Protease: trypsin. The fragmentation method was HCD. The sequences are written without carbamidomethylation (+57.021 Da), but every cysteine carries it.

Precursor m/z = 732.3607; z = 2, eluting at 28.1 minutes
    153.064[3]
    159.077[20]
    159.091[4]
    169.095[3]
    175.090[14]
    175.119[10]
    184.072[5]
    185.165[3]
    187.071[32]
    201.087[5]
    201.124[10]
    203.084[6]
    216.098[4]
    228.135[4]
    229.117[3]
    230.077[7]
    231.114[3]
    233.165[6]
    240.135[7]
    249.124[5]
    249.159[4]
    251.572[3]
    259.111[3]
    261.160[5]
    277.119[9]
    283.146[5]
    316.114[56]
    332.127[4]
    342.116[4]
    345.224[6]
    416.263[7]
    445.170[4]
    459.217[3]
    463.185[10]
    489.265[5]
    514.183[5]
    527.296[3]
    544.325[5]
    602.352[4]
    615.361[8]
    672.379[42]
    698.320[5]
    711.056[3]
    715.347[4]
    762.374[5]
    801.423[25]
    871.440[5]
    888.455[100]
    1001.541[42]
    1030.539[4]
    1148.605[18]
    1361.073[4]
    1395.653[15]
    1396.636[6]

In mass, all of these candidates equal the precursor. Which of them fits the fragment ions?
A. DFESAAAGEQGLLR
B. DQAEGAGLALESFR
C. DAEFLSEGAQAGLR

C = DAEFLSEGAQAGLR. The matched b and y ions number 1 for A, 1 for B and 13 for C.

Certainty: 0.99
Peak annotations:
a_2: 159.08
y_1: 175.12
b_2: 187.07
internal-AE: 201.09
internal-LS: 201.12
internal-FL-CO: 233.17
internal-EF-CO: 249.12
internal-FL: 261.16
internal-EF: 277.12
b_3: 316.11
y_3: 345.22
y_4: 416.26
b_4-H2O: 445.17
b_4: 463.19
y_5-NH3: 527.30
y_5: 544.33
y_6: 615.36
y_7: 672.38
y_8: 801.42
y_9-NH3: 871.44
y_9: 888.46
y_10: 1001.54
y_11: 1148.61